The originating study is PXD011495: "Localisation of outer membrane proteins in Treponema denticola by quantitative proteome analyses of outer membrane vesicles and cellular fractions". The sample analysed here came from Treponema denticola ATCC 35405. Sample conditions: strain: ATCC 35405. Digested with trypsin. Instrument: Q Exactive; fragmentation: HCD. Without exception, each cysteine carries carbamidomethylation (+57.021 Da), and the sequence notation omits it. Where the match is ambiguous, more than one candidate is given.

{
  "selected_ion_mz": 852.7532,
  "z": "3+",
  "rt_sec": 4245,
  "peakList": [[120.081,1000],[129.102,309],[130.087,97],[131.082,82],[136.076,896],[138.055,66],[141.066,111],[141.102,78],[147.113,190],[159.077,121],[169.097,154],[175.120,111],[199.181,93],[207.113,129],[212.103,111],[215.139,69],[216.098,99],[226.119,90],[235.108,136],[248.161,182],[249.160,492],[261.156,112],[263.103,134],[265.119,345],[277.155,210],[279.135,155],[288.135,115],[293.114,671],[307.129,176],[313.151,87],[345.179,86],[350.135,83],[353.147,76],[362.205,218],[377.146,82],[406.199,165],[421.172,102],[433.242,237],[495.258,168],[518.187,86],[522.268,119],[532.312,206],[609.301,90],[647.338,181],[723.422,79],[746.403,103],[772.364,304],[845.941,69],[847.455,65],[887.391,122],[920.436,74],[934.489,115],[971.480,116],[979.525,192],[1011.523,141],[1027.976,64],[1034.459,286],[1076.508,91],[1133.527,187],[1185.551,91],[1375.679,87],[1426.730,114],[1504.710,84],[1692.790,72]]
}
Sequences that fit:
1) ASFDNPAVGRLEFAM[Oxidation]STVDVANTK	0.99
Mods: oxidation on M15; Calculated monoisotopic mass: 2555.2326 Da; Order taken from the database: A1-S2, F3-D4, P6-M15
Ion assignments:
- y1, 147.113
- y2, 248.161
- y3, 362.205
- y4, 433.242
- y5, 532.312
- y6, 647.338
- y7, 746.403
- y8, 847.455
- y9, 934.489
- y19++, 1011.523
- b2, 159.077
- b4, 421.172
- y1-H2O, 129.102
- y1-NH3, 130.087
- y3-NH3, 345.179
- y19-CH4SO++, 979.525
- b2-H2O, 141.066
- b3-H2O, 288.135
- b5-NH3, 518.187
- a2, 131.082
- int SFD, 350.135
- int FDN, 377.146
- F immonium, 120.081